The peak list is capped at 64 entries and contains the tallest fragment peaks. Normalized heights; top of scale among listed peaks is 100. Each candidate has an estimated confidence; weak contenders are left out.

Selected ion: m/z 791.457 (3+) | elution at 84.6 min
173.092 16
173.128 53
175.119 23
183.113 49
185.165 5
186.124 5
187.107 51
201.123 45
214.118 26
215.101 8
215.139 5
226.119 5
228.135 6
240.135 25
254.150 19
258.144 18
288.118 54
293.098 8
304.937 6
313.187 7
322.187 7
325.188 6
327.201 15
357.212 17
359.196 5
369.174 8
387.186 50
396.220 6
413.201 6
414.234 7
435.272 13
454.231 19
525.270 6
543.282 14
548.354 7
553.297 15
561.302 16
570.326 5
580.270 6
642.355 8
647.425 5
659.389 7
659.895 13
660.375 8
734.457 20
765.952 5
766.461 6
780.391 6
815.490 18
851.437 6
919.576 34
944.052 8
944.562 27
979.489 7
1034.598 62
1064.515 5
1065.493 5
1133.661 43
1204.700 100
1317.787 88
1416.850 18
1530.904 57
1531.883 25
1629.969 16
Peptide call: VTADVGSLVNVLAVDK(cam)SVLLFR
Conf.: fairly high
Modified residues: carbamidomethylation on K16 | Formula: C107H182N28O32 | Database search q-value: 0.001 | Protein's organism: Dreissena polymorpha | Observed mass: 2371.349 Da
Assigned peaks:
173.092 16 int(TA)
173.128 53 a2
175.119 23 y1
183.113 49 b2-H2O
185.165 5 unassigned
186.124 5 int(VN-CO)
187.107 51 int(SV)
201.123 45 b2
214.118 26 int(VN)
215.101 8 int(DV)
215.139 5 unassigned
226.119 5 unassigned
228.135 6 unassigned
240.135 25 int(GSL-H2O)
254.150 19 b3-H2O
258.144 18 int(GSL)
288.118 54 int(TAD)
293.098 8 unassigned
304.937 6 unassigned
313.187 7 int(VNV)
322.187 7 y2
325.188 6 unassigned
327.201 15 int(LVN)
357.212 17 int(VGSL)
359.196 5 unassigned
369.174 8 b4-H2O
387.186 50 b4
396.220 6 unassigned
413.201 6 unassigned
414.234 7 int(SLVN)
435.272 13 y3
454.231 19 unassigned
525.270 6 b6-H2O
543.282 14 b6
548.354 7 y4
553.297 15 unassigned
561.302 16 unassigned
570.326 5 unassigned
580.270 6 unassigned
642.355 8 unassigned
647.425 5 y5
659.389 7 y11 2+
659.895 13 unassigned
660.375 8 unassigned
734.457 20 y6
765.952 5 y13 2+
766.461 6 unassigned
780.391 6 unassigned
815.490 18 y14 2+
851.437 6 unassigned
919.576 34 y7
944.052 8 y17 2+
944.562 27 unassigned
979.489 7 unassigned
1034.598 62 y8
1064.515 5 unassigned
1065.493 5 unassigned
1133.661 43 y9
1204.700 100 y10
1317.787 88 y11
1416.850 18 y12
1530.904 57 y13
1531.883 25 unassigned
1629.969 16 y14

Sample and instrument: The specimen is from Dreissena polymorpha. Enzyme used for proteolysis: trypsin. The experiment used Q Exactive HF as its mass spectrometer.